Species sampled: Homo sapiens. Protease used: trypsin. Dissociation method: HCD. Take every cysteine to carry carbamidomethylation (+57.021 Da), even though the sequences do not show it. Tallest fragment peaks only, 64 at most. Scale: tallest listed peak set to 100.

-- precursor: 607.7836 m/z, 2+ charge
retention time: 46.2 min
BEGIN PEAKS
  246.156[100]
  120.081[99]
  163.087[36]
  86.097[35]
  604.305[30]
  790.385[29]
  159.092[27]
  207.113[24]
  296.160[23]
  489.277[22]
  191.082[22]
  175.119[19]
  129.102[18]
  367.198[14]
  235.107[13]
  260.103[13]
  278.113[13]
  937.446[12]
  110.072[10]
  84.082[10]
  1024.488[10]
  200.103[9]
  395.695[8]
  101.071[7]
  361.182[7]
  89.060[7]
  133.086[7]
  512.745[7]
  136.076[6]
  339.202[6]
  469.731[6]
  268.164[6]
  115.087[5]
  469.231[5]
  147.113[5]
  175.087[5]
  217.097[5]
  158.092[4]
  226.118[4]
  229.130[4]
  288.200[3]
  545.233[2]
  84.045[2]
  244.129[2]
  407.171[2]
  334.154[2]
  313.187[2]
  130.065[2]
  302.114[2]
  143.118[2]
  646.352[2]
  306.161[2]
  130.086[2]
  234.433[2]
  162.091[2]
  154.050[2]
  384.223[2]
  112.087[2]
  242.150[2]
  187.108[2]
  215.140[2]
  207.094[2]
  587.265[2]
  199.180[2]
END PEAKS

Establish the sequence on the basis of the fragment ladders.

The 2+ precursor ion, m/z 607.7836, has neutral mass 1213.553 Da.

y ions, from the C-terminus, starting at water plus a proton (19.018):
y1 175.119: +156.101 = R
y2 246.156: +71.037 = A
y3 361.182: +115.026 = D
y4 489.277: +128.095 = K
y5 604.305: +115.028 = D
y6 790.385: +186.080 = W
y7 937.446: +147.061 = F
y8 1024.488: +87.042 = S
Spacing between the final y ion and MH+: 190.07 = F with the terminal +43.01

b series, read from the N-terminus, starting from a proton (1.007):
b1 191.082: +190.075 = F with the terminal +43.01
b2 278.113: +87.031 = S

The matched peptide reads [Carbamyl]-FSFWDKDAR and has a calculated mass of 1213.552 Da.

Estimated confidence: 99%
Labelled peaks: 175.119 (y1); 246.156 (y2); 361.182 (y3); 489.277 (y4); 604.305 (y5); 790.385 (y6); 395.695 (y6++); 937.446 (y7); 469.231 (y7++); 1024.488 (y8); 512.745 (y8++); 191.082 (b1); 278.113 (b2); 158.092 (y1-NH3); 229.130 (y2-NH3); 260.103 (b2-H2O); 407.171 (b3-H2O); 163.087 (a1); 207.113 (int SF-CO); 217.097 (int SF-H2O); 235.107 (int SF); 244.129 (int DK); 302.114 (int WD); 306.161 (int FW-CO); 334.154 (int FW); 545.233 (int WDKD); 84.082 (imm(K-NH3)); 112.087 (imm(R-NH3)); 120.081 (imm(F)); 159.092 (imm(W)); 469.731 (y7++ 13C)